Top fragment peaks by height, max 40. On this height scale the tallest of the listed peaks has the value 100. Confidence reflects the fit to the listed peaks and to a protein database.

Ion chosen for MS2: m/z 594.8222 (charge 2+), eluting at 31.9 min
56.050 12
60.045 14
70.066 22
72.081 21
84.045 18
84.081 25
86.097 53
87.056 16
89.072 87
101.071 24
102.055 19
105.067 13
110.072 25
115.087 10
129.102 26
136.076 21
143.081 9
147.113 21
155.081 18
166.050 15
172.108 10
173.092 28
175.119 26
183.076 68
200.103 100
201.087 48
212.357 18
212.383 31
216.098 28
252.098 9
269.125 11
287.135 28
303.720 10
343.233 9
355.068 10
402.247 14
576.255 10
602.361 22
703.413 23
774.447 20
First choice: AQSQATSLNIR
Probability: 0.99
Modifications: none | Calculated monoisotopic mass: 1187.6258 Da | Intensity explained: 45% | Backbone bonds with an ion: 7 of 10 | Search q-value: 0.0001 | Source protein: Uncharacterized protein (FTRO_0080080, A0A3F3HAY8) | Position in protein: 38-48 | Organism: Fructobacillus tropaeoli | Residues the ladder does not order: A1-Q2, S7-L8, N9-I10
Annotation:
y1 175.119
y3 402.247
y5 602.361
y6 703.413
y7 774.447
b2 200.103
b3 287.135
b2-NH3 183.076
b3-H2O 269.125
a2 172.108
S immonium 60.045
Q-NH3 immonium 84.045
L/I immonium 86.097
N immonium 87.056
Q immonium 101.071

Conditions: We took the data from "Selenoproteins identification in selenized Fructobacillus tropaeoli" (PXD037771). Taxonomy: Fructobacillus tropaeoli. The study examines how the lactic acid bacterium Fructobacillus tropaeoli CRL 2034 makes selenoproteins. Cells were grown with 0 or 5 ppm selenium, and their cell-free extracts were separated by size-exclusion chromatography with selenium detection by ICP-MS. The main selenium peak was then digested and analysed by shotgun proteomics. The peptides result from digestion with trypsin. Spectra from Q Exactive HF, fragmentation method HCD.